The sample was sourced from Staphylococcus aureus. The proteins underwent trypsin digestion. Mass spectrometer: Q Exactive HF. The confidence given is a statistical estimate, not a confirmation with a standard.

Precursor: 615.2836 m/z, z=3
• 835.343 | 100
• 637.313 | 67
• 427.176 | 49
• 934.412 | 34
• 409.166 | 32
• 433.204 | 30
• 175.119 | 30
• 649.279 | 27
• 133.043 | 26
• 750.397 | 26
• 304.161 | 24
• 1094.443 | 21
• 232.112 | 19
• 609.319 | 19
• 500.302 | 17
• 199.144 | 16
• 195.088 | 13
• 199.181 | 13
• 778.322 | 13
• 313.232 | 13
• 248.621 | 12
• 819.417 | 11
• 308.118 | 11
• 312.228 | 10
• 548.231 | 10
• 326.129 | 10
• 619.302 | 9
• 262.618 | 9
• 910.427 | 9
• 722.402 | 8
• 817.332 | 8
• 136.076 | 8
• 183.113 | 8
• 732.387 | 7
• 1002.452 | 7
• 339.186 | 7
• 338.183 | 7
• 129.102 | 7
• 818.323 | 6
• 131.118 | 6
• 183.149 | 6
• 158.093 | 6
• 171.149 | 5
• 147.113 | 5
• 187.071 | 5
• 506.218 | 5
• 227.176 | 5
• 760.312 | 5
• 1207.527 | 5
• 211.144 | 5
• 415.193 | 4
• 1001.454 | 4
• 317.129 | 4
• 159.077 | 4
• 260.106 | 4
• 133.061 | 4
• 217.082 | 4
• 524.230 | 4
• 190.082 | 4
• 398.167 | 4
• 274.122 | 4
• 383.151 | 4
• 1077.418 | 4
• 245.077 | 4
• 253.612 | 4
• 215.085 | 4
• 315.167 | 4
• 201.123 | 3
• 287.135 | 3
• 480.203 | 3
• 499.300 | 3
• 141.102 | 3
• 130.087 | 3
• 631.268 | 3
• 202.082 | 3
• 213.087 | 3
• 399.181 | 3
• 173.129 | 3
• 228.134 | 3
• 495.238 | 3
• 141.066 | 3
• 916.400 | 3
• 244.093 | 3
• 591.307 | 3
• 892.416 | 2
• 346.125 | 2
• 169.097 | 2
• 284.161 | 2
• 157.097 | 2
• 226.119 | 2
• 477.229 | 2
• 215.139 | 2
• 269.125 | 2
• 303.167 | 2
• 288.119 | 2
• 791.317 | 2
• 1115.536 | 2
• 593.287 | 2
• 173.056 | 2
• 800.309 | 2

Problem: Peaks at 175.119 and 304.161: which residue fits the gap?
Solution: The gap equals 129.042 and corresponds to glutamate (E), which has a residue mass of 129.043.

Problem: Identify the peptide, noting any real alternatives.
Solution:
  HGMTPIIC(+57.02)VGETDEER, probability 99%

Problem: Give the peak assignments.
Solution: y7 (835.34) | b6 (637.31) | b4 (427.18) | y8 (934.41) | b4-H2O (409.17) | y3 (433.20) | y1 (175.12) | y5 (649.28) | immonium C(cam) (133.04) | b7 (750.40) | y2 (304.16) | y9 (1094.44) | int(C(+57.02)V-CO) (232.11) | a6 (609.32) | b2 (195.09) | int(II-CO) (199.18) | y6 (778.32) | b3-H2O (308.12) | y4 (548.23) | b3 (326.13) | b6-H2O (619.30) | b5^2 (262.62) | b8 (910.43) | a7 (722.40) | y7-H2O (817.33) | b7-H2O (732.39) | int(VG-CO) (129.10) | y7-NH3 (818.32) | int(PI-CO) (183.15) | y1-NH3 (158.09) | int(GE) (187.07) | b5-H2O (506.22) | int(II) (227.18) | y6-H2O (760.31) | y10 (1207.53) | int(PI) (211.14) | y3-H2O (415.19) | int(C(+57.02)VG) (317.13) | int(GE-CO) (159.08) | int(C(+57.02)V) (260.11) | int(TD) (217.08) | b5 (524.23) | int(IC(+57.02)) (274.12) | y9-NH3 (1077.42) | int(DE) (245.08) | b5-H2O^2 (253.61) | y2-NH3 (287.14) | y5-H2O (631.27) | a4 (399.18) | y8-H2O (916.40) | b8-H2O (892.42) | int(ETD) (346.13) | int(VG) (157.10) | int(GET) (288.12)

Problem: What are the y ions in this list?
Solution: y1, y2, y3, y4, y5, y6, y7, y8, y9 and y10.

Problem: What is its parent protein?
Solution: Triosephosphate isomerase (tpiA, P68823), residues 121 to 136 (other genes whose proteins hold it: 5).